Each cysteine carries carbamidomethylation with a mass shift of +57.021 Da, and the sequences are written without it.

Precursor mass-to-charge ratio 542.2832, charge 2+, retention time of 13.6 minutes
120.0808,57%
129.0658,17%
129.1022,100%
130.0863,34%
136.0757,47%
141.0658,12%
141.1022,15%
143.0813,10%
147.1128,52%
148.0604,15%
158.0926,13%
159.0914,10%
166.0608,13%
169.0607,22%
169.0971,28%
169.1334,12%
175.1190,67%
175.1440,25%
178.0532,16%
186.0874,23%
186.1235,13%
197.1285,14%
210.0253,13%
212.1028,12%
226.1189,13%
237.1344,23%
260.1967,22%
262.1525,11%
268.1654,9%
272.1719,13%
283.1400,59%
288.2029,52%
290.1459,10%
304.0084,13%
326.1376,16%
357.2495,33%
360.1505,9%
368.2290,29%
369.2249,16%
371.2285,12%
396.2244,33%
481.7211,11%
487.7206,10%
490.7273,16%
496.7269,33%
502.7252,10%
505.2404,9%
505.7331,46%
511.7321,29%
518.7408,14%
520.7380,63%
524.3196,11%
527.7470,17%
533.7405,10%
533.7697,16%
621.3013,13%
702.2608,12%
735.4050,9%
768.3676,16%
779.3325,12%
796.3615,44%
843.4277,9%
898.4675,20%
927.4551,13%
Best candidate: RAFEYEIR (90%)
Mods: none | Precursor error: +0.9 ppm | Explained intensity: 23% | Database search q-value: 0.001 | Neutral mass: 1082.552 Da
Fragment matches: {"175.1190": "y1", "288.2029": "y2", "927.4551": "y7", "796.3615": "b6", "158.0926": "y1-NH3", "779.3325": "b6-NH3", "768.3676": "a6", "533.7697": "precursor-NH3^2", "120.0808": "F immonium", "136.0757": "Y immonium"}

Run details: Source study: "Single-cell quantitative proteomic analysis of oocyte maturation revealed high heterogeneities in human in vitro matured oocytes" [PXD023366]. Taxon: Homo sapiens. The sample: material: oocyte (single cell); time: metaphase II; treatment: in vivo maturation. Protein cleavage by trypsin. Acquisition: HCD on Q Exactive HF.